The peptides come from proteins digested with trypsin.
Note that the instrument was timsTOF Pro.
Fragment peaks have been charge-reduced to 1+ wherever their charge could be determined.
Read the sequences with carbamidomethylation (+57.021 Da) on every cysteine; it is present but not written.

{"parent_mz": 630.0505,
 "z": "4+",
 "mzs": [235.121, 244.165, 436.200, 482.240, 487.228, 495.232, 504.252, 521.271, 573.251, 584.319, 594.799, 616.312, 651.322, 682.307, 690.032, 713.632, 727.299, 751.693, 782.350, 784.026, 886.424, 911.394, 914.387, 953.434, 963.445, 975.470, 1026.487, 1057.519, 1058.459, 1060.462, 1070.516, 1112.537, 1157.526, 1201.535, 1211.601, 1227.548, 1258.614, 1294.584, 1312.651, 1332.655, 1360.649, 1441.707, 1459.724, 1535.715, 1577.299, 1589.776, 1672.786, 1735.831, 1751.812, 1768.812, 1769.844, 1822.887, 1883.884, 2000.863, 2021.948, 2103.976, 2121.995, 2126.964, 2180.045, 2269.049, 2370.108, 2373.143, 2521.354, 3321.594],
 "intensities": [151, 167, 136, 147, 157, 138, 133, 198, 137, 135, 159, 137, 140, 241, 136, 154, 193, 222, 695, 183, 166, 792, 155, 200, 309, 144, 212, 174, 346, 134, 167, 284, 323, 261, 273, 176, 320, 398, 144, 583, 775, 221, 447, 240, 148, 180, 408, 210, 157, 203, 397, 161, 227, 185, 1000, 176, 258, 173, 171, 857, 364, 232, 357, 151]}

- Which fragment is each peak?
  244.165 → y2+ +PK
521.271 → y4+ +YN
782.350 → y6+ +TC
911.394 → y7+ +E
1058.459 → y8+ +F
1157.526 → y9+ +V
1294.584 → y10+ +H
1535.715 → y12+ +QL
1672.786 → y13+ +H
1769.844 → y14+ +P
1883.884 → y15+ +N
2121.995 → y17+ +TH
2269.049 → y18+ +F
2370.108 → y19+ +T
1360.649 → b11+
1459.724 → b12+ +V
1735.831 → b14+ +FE
1751.812 → y14-H2O+
2103.976 → y17-H2O+
1441.707 → b12-H2O+
1589.776 → b13-NH3+
1332.655 → a11+
487.228 → TFTH internal

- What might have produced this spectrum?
  1. FTFTHNPHQLHVFETCYNPK	almost certain

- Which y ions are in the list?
  y2, y4, y6, y7, y8, y9, y10, y12, y13, y14, y15, y17, y18 and y19.

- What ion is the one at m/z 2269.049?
  m/z 2269.049 corresponds to y18+, i.e. the last 18 residues (FTHNPHQLHVFETCYNPK), charge 1+.

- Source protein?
  WD repeat domain phosphoinositide-interacting protein 3 (Wdr45b, Q9CR39), residues 123 to 142.

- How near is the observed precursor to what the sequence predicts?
  Taking 630.0497 as the calculated m/z, the error equals +1.3 ppm.